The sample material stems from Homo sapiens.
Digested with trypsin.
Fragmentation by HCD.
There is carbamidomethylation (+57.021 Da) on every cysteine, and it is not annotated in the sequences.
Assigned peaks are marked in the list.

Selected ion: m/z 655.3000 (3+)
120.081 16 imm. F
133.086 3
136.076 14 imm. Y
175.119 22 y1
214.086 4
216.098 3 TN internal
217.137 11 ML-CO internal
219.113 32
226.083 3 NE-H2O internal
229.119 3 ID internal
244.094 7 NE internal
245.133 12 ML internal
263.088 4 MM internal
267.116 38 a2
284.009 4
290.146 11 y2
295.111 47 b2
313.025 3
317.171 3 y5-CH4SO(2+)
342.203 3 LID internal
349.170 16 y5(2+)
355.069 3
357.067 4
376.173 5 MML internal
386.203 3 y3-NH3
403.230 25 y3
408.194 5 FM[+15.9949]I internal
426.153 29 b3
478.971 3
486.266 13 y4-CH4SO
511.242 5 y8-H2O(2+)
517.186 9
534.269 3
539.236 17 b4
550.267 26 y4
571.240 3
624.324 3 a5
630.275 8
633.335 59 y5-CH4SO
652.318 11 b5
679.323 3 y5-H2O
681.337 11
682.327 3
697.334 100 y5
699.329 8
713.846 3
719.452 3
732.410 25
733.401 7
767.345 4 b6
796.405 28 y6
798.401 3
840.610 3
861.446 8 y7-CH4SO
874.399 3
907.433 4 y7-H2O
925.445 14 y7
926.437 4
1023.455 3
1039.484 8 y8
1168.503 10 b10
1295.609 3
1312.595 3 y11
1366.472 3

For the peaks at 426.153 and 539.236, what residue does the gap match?
Delta = 113.083; match: leucine or isoleucine (L/I) (residue mass 113.084).

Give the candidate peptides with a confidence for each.
1) YMMLIDGTNEVFM[+15.9949]IDR (confidence 0.90)

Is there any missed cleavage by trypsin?
Missed sites: 0.

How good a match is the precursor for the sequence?
The error is -5.5 ppm relative to the theoretical m/z of 655.3036.

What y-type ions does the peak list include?
y1, y2, y3, y4, y5, y6, y7, y8 and y11.

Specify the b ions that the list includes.
b2, b3, b4, b5, b6 and b10.